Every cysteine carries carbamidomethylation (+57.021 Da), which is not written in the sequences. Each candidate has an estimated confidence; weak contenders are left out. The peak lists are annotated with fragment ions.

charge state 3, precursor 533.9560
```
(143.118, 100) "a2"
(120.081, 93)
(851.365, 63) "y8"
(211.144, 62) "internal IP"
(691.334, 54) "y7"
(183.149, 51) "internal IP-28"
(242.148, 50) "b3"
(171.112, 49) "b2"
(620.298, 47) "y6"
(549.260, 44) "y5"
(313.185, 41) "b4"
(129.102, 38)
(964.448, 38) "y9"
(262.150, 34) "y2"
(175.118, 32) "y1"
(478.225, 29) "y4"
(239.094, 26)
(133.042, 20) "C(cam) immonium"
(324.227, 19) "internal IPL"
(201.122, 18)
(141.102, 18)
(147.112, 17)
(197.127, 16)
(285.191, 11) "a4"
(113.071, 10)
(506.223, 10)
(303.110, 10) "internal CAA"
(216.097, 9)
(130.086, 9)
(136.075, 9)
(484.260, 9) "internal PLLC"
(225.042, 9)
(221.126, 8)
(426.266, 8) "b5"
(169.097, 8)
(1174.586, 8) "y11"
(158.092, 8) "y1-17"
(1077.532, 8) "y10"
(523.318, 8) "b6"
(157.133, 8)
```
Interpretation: GLAAIPLLCAAASESR [high]
Molecular formula: C68H118N20O22S; Mass error: +0.7 ppm; Source protein: ACB domain-containing protein (PTTT1_LOCUS22895, A0A8J9S949); Location: 97-112

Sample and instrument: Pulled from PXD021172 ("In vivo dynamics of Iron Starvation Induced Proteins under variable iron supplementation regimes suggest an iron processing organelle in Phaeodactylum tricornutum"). Species sampled: Phaeodactylum tricornutum. The sample: material: cells. enzyme=trypsin. What were the spectra measured on? Q Exactive Plus.